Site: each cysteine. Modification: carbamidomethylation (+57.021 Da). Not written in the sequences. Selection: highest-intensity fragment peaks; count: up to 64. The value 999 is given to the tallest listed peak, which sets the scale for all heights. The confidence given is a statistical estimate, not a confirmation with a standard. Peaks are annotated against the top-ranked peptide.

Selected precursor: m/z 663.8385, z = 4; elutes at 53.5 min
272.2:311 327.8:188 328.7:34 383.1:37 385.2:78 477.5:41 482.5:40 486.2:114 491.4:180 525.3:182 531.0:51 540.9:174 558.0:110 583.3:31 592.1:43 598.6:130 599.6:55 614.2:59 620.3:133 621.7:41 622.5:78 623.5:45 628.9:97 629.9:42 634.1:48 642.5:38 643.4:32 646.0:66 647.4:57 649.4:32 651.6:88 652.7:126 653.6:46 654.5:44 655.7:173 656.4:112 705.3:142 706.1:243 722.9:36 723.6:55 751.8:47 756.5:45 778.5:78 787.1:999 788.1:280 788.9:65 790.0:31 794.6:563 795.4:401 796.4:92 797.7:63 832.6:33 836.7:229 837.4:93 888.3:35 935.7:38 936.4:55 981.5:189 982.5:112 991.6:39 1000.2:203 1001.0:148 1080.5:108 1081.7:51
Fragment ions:
* 272.2 = y2
* 327.8 = y5(2+)
* 385.2 = b3
* 486.2 = b4
* 491.4 = b8(2+)
* 525.3 = y12(3+)
* 540.9 = b9(2+)
* 558.0 = y13(3+)
* 583.3 = b5
* 620.3 = y14(3+)
* 622.5 = b10(2+)
* 655.7 = y10(2+)
* 705.3 = y11(2+)
* 787.1 = y12(2+)
* 794.6 = b19(3+)
* 836.7 = y13(2+)
* 981.5 = b8
* 982.5 = b8 13C
* 1000.2 = b16(2+)
* 1080.5 = b9
* 1081.7 = b9 13C
Match: RLDTPPDWVYVNHFEEPREPR
How sure: 0.99
Not ruled out: none found
Precursor mass error: +13.9 ppm
Explained intensity: 57%
Backbone bonds with an ion: 10 of 20
Neutral mass: 2651.325 Da

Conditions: Sample details: organism: Azotobacter chroococcum; strain: NCIMB 8003; material: cells. The digesting enzyme was trypsin. The mass spectrometer used was Orbitrap Fusion, with CID as the fragmentation method. Fragments were measured at unit resolution, so match them within 0.5 m/z.